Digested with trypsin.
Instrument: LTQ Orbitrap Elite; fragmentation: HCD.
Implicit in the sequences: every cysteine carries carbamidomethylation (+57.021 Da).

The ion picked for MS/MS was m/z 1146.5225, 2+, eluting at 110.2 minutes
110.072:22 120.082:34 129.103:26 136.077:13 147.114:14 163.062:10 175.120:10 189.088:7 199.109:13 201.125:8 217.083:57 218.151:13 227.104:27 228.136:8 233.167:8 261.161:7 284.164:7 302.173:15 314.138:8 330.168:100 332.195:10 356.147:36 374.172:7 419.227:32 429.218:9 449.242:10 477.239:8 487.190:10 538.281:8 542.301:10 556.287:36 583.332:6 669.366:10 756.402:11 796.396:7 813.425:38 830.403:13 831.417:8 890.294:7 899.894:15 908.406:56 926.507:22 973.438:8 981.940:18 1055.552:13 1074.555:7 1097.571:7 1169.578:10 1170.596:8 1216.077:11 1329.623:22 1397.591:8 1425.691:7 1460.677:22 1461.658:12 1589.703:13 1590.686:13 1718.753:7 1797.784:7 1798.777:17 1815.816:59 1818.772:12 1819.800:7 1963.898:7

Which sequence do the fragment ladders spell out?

The neutral mass is 2291.030 Da for the 2+ precursor at m/z 1146.5225.

The y ions, taken from the C-terminus, build up from water plus a proton (19.018):
y1 147.114: +128.096 = K
y2 218.151: +71.037 = A
y3 332.195: +114.044 = N
y4 419.227: +87.032 = S
y5 556.287: +137.060 = H
y6 669.366: +113.079 = L/I
y7 756.402: +87.036 = S
y8 813.425: +57.023 = G
y9 926.507: +113.082 = L/I
y10 1055.552: +129.045 = E
y12 1329.623: +274.071 = maybe C(+57.02) + N; order not shown
y13 1460.677: +131.054 = M
y14 1589.703: +129.026 = E
y15 1718.753: +129.050 = E
y16 1815.816: +97.063 = P
Gap between the last y ion and the whole peptide (MH+): 476.22 = a stretch that the mass alone does not identify

b ladder, starting at 1.007 for a proton, read from the N-terminus:
b2 217.083: +216.076 = maybe D + T, or E + S; order not shown
b3 330.168: +113.085 = L/I
b4 477.239: +147.071 = F

Combined: <gap 216.076>LFPEEM<gap 274.071>ELGSLHSNAK. These steps give only the mass of each gap. I and L are not distinguished.

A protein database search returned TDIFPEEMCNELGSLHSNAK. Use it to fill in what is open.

Gap 216.076 -> TD (216.075)
Gap 274.071 -> C[Carbamidomethyl]N (274.074)
Its calculated mass is 2291.020 Da, and the precursor gives 2291.030.

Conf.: very strong
Matched peaks: H immonium (110.072), F immonium (120.082), y_1-H2O (129.103), y_1 (147.114), a_2 (189.088), int(PE-CO) (199.109), y_2-NH3 (201.125), b_2 (217.083), y_2 (218.151), int(PE) (227.104), int(IF-CO) (233.167), int(IF) (261.161), a_3 (302.173), b_3 (330.168), y_3 (332.195), int(PEE) (356.147), int(FPE) (374.172), y_4 (419.227), a_4 (449.242), b_4 (477.239), int(PEEM) (487.190), y_5-H2O (538.281), y_5 (556.287), y_6 (669.366), y_7 (756.402), y_8-NH3 (796.396), y_8 (813.425), y_16-NH3(2+) (899.894), y_16(2+) (908.406), y_9 (926.507), y_17-NH3(2+) (973.438), y_17(2+) (981.940), y_10 (1055.552), y_12 (1329.623), y_13 (1460.677), y_14 (1589.703), y_15 (1718.753), y_16-H2O (1797.784), y_16-NH3 (1798.777), y_16 (1815.816)